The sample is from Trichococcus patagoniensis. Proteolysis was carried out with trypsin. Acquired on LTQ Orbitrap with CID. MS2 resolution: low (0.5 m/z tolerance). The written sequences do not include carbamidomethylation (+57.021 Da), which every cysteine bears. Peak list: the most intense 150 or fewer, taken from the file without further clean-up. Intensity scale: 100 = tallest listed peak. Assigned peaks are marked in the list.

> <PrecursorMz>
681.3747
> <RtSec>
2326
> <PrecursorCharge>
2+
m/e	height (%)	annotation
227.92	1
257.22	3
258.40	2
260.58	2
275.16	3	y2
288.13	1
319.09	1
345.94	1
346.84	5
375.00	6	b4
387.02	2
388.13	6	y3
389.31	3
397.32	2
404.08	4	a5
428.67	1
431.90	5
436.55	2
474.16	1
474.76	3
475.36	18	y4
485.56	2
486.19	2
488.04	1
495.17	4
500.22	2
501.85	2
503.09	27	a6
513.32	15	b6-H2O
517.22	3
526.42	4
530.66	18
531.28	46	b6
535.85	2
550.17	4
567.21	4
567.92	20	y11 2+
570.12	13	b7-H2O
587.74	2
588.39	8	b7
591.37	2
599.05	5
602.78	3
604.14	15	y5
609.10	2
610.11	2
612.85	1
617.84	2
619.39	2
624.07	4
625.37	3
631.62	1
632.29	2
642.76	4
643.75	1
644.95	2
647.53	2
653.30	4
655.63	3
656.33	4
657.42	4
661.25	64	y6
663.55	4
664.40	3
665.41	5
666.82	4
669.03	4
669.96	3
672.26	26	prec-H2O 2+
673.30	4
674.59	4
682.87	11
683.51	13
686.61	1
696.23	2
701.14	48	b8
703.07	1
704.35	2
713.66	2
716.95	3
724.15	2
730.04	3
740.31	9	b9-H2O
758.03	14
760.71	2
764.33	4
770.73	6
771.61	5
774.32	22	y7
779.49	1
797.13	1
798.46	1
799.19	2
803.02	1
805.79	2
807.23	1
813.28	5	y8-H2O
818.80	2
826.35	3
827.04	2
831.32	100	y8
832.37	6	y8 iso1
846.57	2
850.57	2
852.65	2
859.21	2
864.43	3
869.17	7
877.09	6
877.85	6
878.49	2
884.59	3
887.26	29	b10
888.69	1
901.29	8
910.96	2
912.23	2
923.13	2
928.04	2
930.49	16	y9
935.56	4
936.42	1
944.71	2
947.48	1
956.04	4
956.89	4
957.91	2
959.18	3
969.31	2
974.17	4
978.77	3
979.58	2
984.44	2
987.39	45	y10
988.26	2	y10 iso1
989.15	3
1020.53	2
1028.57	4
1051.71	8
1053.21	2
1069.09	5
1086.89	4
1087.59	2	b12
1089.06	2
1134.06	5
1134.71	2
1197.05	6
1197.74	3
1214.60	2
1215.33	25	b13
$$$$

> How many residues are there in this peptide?
14 amino acid residues.

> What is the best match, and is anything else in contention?
GGLFGVGIGESIQK [0.99]

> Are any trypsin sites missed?
No missed sites.

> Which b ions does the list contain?
b4, b6, b7, b8, b10, b12 and b13.

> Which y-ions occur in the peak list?
y2, y3, y4, y5, y6, y7, y8, y9, y10 and y11.

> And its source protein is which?
Probable peptidoglycan glycosyltransferase FtsW (C8U37_101228, A0A2T5IRD8), residues 258 to 271.